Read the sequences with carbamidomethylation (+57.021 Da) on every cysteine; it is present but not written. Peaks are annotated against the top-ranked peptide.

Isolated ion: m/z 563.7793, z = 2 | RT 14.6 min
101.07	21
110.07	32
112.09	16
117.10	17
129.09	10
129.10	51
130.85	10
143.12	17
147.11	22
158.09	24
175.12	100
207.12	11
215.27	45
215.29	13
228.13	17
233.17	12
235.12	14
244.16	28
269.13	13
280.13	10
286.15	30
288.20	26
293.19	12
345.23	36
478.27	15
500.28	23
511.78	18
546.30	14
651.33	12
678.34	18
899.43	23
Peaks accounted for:
ion	m/z
y1 +K	147.11
y2 +P	244.16
y4 +PH	478.27
y7 +EEY	899.43
b2 +VQ	228.13
y1-H2O	129.10
Imm-H	110.07
Peptide: VQEEYPHPK, probability 98%
Modifications: none
Formula: C51H75N13O16
Calculated monoisotopic mass: 1125.5455 Da
Precursor mass error: -1.3 ppm
Explained intensity: 27%
Bonds covered: 4 of 8
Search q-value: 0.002
Neutral mass: 1125.544 Da
Order taken from the database: V1-Q2, E3-Y5, P6-H7

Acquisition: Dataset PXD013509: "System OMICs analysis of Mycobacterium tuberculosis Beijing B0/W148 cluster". Sampled organism(s): Mycobacterium tuberculosis. Experimental condition: material: cells; medium: Middlebrook 7H9 with OADC; extract: whole-cell lysate, in-gel trypsin digest. Proteins were digested with trypsin. Measured on Q Exactive.